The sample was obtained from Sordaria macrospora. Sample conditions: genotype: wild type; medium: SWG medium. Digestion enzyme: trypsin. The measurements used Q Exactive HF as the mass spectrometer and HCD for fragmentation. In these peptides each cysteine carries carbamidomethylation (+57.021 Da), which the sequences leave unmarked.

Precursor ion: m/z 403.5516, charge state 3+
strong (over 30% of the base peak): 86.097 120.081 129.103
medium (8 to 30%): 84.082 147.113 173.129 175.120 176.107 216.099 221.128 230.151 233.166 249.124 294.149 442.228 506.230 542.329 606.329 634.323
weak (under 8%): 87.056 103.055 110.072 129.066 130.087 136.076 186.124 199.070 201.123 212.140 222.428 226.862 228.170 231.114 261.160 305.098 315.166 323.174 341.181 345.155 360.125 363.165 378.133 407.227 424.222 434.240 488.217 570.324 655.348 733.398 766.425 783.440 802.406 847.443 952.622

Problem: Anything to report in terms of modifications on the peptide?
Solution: Yes (oxidation on M9).

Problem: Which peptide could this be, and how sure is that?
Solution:
  IFTNVKPDM[+15.9949]K (secure, 99%)

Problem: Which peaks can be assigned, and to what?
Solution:
mz,ion
86.097,immonium L/I
120.081,immonium F
129.103,y1-H2O
84.082,immonium K-NH3
294.149,y2
506.230,y4
442.228,y4-CH4SO
230.151,y2-CH4SO
216.099,int. TN
233.166,a2
221.128,int. FT-CO
147.113,y1
634.323,y5
249.124,int. FT
87.056,immonium N
570.324,y5-CH4SO
424.222,y7++
363.165,int. FTN
130.087,y1-NH3
345.155,int. FTN-H2O
488.217,y4-H2O
783.440,b7-NH3
315.166,int. TNV
733.398,y6
261.160,b2
231.114,int. FT-H2O
847.443,y7
228.170,int. VK
341.181,int. KPD
360.125,int. PDM[+15.9949]

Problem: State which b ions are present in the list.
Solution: b2.

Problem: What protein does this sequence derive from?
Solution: Aldehyde dehydrogenase (SMACR_08869, A0A8S8ZEQ2), residues 383 to 392.

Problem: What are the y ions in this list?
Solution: y1, y2, y4, y5, y6 and y7.

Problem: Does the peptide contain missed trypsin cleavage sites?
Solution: There are none.